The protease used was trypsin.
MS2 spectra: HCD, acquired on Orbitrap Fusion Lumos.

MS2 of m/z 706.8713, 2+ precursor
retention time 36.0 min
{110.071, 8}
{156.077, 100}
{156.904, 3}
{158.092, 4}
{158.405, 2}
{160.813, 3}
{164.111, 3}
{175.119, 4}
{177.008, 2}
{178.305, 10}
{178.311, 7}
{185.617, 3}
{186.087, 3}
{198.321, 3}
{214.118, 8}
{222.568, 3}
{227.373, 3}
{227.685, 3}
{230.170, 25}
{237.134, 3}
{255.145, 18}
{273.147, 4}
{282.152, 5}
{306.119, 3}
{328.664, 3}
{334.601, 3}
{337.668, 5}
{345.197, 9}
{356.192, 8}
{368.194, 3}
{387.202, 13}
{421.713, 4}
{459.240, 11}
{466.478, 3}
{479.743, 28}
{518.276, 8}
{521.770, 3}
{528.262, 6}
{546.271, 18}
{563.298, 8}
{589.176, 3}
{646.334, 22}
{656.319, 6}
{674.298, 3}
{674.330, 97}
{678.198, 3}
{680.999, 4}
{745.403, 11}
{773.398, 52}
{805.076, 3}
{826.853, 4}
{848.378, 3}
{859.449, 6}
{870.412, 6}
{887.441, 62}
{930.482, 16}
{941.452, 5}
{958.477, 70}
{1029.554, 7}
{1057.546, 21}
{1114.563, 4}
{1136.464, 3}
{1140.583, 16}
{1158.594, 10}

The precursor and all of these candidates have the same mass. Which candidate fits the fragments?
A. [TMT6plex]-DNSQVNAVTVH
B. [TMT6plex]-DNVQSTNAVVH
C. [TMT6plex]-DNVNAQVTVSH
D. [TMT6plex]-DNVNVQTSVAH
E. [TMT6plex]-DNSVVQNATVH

A
Matches among the b and y ions: 12 for A, 6 for B, 3 for C, 3 for D and 8 for E.

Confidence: high, 99%
Peak identities: 156.08 y1 | 255.15 y2 | 356.19 y3 | 345.20 b1 | 459.24 b2 | 546.27 b3 | 674.33 b4 | 773.40 b5 | 887.44 b6 | 958.48 b7 | 1057.55 b8 | 1158.59 b9 | 237.13 y2-H2O | 528.26 b3-H2O | 656.32 b4-H2O | 870.41 b6-NH3 | 941.45 b7-NH3 | 1140.58 b9-H2O | 518.28 a3 | 646.33 a4 | 745.40 a5 | 859.45 a6 | 930.48 a7 | 1029.55 a8 | 158.09 int(NA-CO) | 186.09 int(NA) | 214.12 int(VN) | 110.07 immonium H | 230.17 tag ion